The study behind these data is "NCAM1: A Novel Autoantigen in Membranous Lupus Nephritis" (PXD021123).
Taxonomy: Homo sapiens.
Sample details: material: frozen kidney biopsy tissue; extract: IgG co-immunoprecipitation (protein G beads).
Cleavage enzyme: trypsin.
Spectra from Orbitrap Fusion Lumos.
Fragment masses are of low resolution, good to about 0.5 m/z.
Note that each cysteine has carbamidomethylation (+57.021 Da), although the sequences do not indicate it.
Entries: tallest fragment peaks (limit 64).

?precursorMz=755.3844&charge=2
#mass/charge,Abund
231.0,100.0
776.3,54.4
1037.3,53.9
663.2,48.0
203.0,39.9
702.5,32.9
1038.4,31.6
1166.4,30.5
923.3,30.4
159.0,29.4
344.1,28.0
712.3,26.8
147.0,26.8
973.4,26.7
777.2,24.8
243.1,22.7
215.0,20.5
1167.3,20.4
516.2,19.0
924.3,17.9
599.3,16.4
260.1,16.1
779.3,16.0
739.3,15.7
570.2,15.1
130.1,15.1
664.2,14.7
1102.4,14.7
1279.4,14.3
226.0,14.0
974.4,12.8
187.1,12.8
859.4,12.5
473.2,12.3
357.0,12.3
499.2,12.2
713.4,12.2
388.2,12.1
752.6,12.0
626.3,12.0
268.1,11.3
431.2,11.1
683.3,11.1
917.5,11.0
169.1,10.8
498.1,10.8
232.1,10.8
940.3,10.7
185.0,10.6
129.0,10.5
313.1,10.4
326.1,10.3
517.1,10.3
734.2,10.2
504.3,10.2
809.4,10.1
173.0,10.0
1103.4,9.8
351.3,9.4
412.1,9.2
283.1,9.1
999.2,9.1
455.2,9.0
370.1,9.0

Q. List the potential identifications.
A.
- TELENFIM[+15.9949]QQIK 0.99

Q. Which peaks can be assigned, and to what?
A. 231.0: b(2), 776.3: y(6), 1037.3: y(8), 663.2: y(5), 203.0: a(2), 1038.4: y(8) M+1, 1166.4: y(9), 923.3: y(7), 344.1: b(3), 147.0: y(1), 777.2: y(6) M+1, 243.1: y(2)-NH3, 1167.3: y(9) M+1, 516.2: y(4), 924.3: y(7) M+1, 260.1: y(2), 570.2: b(5)-NH3, 664.2: y(5) M+1, 1279.4: y(10), 473.2: b(4), 499.2: y(4)-NH3, 388.2: y(3), 498.1: y(4)-H2O, 129.0: y(1)-H2O, 326.1: b(3)-H2O, 734.2: b(6), 455.2: b(4)-H2O, 370.1: y(3)-H2O

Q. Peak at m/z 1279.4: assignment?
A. The signal at m/z 1279.4 corresponds to y(10), namely the last 10 residues (LENFIMQQIK), charge 1+.

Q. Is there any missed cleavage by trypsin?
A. Missed sites: 0.

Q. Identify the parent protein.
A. UDP-glucuronosyltransferase 2B7 (UGT2B7, P16662), residues 84 to 95.